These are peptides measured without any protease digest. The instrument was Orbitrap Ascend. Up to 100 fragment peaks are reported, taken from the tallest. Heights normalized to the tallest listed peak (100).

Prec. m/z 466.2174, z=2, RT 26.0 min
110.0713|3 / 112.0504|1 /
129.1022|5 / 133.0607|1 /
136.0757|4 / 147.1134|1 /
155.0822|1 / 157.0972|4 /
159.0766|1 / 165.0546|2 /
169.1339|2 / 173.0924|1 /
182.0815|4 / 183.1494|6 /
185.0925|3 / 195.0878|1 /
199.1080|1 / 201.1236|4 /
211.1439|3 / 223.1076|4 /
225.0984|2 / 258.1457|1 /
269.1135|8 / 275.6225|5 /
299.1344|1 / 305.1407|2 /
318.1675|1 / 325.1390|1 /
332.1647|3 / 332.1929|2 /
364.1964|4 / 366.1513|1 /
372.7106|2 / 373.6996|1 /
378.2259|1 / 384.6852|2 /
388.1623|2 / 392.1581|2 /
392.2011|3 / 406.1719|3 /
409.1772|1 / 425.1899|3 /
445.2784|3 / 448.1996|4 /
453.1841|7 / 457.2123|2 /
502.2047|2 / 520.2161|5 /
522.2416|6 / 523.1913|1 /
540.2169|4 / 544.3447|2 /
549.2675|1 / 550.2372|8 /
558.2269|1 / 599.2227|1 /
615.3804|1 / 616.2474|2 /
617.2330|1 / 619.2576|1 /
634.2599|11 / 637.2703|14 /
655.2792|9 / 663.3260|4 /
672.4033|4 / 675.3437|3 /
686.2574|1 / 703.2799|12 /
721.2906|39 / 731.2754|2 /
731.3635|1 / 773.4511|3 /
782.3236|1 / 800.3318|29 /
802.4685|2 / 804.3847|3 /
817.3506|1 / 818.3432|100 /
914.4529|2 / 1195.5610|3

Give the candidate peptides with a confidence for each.
LPSNGGHSY
Estimated probability: 0.99

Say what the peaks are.
m/z 182.0815: y1 +Y
m/z 269.1135: y2 +S
m/z 406.1719: y3 +H
m/z 520.2161: y5 +GG
m/z 634.2599: y6 +N
m/z 721.2906: y7 +S
m/z 818.3432: y8 +P
m/z 211.1439: b2 +LP
m/z 663.3260: b7
m/z 332.1647: b7^2
m/z 388.1623: y3-H2O
m/z 502.2047: y5-H2O
m/z 616.2474: y6-H2O
m/z 617.2330: y6-NH3
m/z 703.2799: y7-H2O
m/z 800.3318: y8-H2O
m/z 183.1494: a2
m/z 457.2123: precursor-H2O^2
m/z 157.0972: internal PS-CO
m/z 185.0925: internal PS
m/z 195.0878: internal GH
m/z 225.0984: internal HS
m/z 299.1344: internal PSN
m/z 366.1513: internal NGGH
m/z 550.2372: internal PSNGGH
m/z 110.0713: immonium H
m/z 136.0757: immonium Y